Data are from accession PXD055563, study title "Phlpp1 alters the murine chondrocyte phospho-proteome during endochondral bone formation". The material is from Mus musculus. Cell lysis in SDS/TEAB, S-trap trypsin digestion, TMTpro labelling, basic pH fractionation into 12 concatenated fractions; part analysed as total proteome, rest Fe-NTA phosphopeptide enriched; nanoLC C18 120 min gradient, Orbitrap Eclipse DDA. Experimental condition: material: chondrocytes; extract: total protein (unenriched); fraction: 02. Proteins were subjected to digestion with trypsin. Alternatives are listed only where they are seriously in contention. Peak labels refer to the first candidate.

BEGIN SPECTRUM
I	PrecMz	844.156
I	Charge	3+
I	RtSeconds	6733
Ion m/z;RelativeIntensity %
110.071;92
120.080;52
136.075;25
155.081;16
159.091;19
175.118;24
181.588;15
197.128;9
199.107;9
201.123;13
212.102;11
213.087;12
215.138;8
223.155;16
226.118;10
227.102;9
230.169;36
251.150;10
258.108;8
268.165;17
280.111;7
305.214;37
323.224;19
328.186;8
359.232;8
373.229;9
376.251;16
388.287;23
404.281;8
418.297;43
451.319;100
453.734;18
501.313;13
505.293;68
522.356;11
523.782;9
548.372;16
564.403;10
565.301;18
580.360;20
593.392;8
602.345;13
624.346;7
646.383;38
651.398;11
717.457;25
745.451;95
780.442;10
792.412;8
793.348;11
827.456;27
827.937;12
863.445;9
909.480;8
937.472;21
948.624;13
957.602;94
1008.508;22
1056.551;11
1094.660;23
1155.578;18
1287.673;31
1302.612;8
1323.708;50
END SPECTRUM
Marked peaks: 451.319 y(1) +K[+304.2071], 580.360 y(2) +E, 651.398 y(3) +A, 780.442 y(4) +E, 909.480 y(5) +E, 1056.551 y(6) +F, 1323.708 y(9) +PGL, 418.297 b(1) +[+304.2071]-I, 646.383 b(4) +GNG, 745.451 b(5) +V, 957.602 b(7) +VI, 1094.660 b(8) +H, 717.457 a(5), 155.081 internal PG, 223.155 internal IH-CO, 251.150 internal IH, 268.165 internal LPG, 110.071 H immonium, 120.080 F immonium, 305.214 tag ion
Top candidate: [+304.2071]-IGNGVVIHLPGLFEEAEK[+304.2071] (confidence 0.99)
Modifications: a TMTpro tag on the N-terminus and a TMTpro tag on K18
Chemical formula: C104[13C]14H190N24[15N]4O32
Calculated monoisotopic mass: 2529.4452 Da
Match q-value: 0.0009
Precursor neutral mass: 2529.446 Da
Order not fixed by the main ion series: G2-G4, V6-I7, P10-L12